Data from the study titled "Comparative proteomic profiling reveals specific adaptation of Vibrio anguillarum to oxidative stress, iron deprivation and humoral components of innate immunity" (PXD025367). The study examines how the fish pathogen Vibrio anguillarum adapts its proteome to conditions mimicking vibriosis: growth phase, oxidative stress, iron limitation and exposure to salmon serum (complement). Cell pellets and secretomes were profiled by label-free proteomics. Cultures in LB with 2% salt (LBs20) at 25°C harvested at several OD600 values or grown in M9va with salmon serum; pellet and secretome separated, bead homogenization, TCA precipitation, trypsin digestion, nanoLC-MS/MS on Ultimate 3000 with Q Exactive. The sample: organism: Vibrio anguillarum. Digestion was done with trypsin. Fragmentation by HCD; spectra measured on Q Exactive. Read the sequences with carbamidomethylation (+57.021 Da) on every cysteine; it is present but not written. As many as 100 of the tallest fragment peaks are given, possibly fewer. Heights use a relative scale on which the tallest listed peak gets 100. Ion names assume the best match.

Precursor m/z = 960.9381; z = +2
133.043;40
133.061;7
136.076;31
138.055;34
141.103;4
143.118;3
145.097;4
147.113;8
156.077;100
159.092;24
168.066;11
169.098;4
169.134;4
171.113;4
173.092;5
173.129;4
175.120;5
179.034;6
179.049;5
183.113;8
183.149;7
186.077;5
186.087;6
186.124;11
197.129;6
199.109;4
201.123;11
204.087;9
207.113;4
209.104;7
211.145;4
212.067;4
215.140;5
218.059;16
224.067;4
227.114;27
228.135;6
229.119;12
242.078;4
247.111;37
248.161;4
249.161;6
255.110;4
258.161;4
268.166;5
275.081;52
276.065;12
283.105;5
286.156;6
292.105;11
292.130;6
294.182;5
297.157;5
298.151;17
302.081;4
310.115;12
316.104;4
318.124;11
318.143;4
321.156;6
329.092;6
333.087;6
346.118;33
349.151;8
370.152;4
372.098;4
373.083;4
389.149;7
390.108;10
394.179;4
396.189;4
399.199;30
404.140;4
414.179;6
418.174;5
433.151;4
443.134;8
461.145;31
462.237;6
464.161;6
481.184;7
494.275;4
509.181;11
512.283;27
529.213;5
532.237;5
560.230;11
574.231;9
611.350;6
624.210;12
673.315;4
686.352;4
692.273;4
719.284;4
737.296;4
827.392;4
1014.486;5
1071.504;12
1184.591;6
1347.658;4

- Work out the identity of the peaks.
  156.077 y1 | 227.114 y2 | 298.151 y3 | 399.199 y4 | 512.283 y5 | 611.350 y6 | 1014.486 y9 | 1071.504 y10 | 1184.591 y11 | 1347.658 y12 | 229.119 b2 | 389.149 b3 | 574.231 b6 | 737.296 b7 | 209.104 y2-H2O | 494.275 y5-H2O | 719.284 b7-H2O | 201.123 a2 | 186.087 internal GGA | 228.135 internal IGG | 275.081 internal CGG | 292.130 internal GAY | 333.087 internal DCG | 346.118 internal CGGA | 349.151 internal GGAY | 390.108 internal DCGG | 404.140 internal GCW | 133.043 immonium C(cam) | 136.076 immonium Y | 159.092 immonium W

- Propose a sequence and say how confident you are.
  IDCGGAYIGGCWVLTAAH (high, 99%)

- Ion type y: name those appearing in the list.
  y1, y2, y3, y4, y5, y6, y9, y10, y11 and y12.

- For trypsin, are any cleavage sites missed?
  No.